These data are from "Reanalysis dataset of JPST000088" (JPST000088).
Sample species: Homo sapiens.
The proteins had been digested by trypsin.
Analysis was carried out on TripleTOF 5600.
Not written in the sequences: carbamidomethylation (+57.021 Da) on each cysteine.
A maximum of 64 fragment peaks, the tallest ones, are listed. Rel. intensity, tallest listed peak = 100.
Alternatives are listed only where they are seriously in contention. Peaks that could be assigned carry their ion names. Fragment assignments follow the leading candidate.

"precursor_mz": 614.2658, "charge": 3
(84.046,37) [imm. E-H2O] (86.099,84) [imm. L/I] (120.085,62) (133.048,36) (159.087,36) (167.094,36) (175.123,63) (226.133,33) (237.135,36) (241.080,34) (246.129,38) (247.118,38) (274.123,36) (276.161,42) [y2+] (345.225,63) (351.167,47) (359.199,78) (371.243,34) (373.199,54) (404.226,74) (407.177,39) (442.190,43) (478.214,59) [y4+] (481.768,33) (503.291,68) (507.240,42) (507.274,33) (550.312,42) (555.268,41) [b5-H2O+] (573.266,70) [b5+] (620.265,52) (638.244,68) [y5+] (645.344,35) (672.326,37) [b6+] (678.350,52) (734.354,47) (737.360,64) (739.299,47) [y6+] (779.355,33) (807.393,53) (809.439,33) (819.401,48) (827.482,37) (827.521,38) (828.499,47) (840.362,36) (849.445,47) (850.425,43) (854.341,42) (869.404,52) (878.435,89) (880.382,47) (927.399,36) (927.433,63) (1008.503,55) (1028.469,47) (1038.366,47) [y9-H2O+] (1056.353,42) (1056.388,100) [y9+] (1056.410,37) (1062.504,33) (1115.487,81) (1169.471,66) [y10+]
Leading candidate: EAVCIVLSDDTCSDEK, probability 90%
Mods: only the fixed ones | Formula: C73H121N19O32S2 | Source protein: Transitional endoplasmic reticulum ATPase (VCP, P55072) | Protein's organism: Homo sapiens | Observed mass: 1839.776 Da